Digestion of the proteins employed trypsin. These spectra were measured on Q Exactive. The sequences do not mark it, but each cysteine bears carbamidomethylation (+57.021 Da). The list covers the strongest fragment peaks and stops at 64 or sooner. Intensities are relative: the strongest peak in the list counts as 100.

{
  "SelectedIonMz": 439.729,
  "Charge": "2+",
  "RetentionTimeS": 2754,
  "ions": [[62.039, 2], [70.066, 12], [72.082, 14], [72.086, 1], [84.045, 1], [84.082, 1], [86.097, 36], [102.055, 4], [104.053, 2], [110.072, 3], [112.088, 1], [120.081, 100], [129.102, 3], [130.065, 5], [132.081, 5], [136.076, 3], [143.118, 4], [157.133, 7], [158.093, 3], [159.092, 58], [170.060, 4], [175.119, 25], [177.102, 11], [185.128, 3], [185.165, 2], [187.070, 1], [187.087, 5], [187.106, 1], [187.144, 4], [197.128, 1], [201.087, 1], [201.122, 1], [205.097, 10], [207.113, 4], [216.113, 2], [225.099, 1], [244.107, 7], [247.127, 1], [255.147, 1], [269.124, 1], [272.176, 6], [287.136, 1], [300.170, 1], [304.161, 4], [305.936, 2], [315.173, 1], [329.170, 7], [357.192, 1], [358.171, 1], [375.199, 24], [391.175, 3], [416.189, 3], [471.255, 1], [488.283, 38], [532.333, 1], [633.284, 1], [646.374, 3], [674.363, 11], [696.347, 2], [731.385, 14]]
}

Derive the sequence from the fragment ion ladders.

The neutral mass calculated from the precursor m/z 439.729 and charge 2+ is 877.443 Da.

The y ladder begins at 19.018 (water plus a proton) and is read from the C-terminus:
y1 175.119: +156.101 = R
y2 304.161: +129.042 = E
y3 375.199: +71.038 = A
y4 488.283: +113.084 = L/I
y5 674.363: +186.080 = W
y6 731.385: +57.022 = G
From: last y ion; to: whole peptide (MH+); difference: 147.07 = F

b-ion series, N-terminus onward, starting at 1.007 (a proton):
b2 205.097: +204.090 = a gap that could be F + G
b3 391.175: +186.078 = W

The spectrum matches FGWLAER, whose calculated mass is 877.445 Da. These steps cannot tell L from I.

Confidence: 99%
Peak assignments: 84.045 [imm E-H2O] | 86.097 [imm L/I] | 102.055 [imm E] | 112.088 [imm R-NH3] | 120.081 [imm F] | 157.133 [internal-LA-CO] | 158.093 [y1-NH3] | 159.092 [imm W] | 175.119 [y1] | 177.102 [a2] | 185.128 [internal-LA] | 187.087 [b2-H2O] | 201.087 [internal-AE] | 205.097 [b2] | 216.113 [internal-GW-CO] | 244.107 [internal-GW] | 272.176 [internal-WL-CO] | 287.136 [y2-NH3] | 300.170 [internal-WL] | 304.161 [y2] | 329.170 [y5-NH3++] | 357.192 [y3-H2O] | 358.171 [y3-NH3] | 375.199 [y3] | 391.175 [b3] | 471.255 [y4-NH3] | 488.283 [y4] | 674.363 [y5] | 731.385 [y6]